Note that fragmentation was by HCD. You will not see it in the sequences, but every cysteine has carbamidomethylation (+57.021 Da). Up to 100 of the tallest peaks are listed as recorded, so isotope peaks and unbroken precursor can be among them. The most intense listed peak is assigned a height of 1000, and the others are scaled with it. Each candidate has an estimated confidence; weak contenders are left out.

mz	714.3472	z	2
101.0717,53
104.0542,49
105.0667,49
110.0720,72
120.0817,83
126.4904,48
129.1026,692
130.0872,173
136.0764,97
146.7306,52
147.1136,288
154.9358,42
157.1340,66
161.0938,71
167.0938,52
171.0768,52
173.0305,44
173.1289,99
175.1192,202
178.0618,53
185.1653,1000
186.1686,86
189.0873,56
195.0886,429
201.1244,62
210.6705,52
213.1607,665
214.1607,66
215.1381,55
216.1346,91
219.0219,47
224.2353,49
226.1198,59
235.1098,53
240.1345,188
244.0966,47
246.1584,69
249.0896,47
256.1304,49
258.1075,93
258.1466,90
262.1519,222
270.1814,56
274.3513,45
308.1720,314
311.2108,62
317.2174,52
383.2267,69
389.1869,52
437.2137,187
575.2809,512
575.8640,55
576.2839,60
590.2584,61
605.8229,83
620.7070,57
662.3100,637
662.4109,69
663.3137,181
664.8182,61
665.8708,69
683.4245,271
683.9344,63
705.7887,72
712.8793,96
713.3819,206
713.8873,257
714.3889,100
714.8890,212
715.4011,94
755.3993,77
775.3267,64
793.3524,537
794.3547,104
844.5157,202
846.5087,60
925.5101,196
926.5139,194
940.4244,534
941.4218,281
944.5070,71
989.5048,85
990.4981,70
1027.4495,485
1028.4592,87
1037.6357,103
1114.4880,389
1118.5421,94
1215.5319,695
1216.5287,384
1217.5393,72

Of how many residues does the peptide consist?
Number of residues: 13.

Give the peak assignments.
175.1192 [y1 +R]; 262.1519 [y2 +S]; 575.2809 [y5 +PSE]; 662.3100 [y6 +S]; 793.3524 [y7 +M]; 940.4244 [y8 +F]; 1027.4495 [y9 +S]; 1114.4880 [y10 +S]; 1215.5319 [y11 +T]; 213.1607 [b2 +LV]; 383.2267 [b4-18]; 185.1653 [a2]; 161.0938 [int(TS-28)]; 171.0768 [int(TS-18)]; 173.1289 [int(VT-28)]; 189.0873 [int(TS)]; 201.1244 [int(VT)]; 235.1098 [int(SF)]; 104.0542 [immonium M]; 120.0817 [immonium F]; 186.1686 [a2 13C]; 576.2839 [y5 13C]; 663.3137 [y6 13C]; 794.3547 [y7 13C]; 941.4218 [y8 13C]; 1028.4592 [y9 13C]; 1216.5287 [y11 13C]; 1217.5393 [y11 13C2]

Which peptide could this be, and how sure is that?
LVTSSFMSPSESR
Chance of being right: 99%
Other possibilities: nothing close

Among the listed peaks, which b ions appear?
b2.

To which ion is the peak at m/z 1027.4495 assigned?
m/z 1027.4495 is due to y9, that is, the last 9 residues (SFMSPSESR), charge 1+.

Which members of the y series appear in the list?
y1, y2, y5, y6, y7, y8, y9, y10 and y11.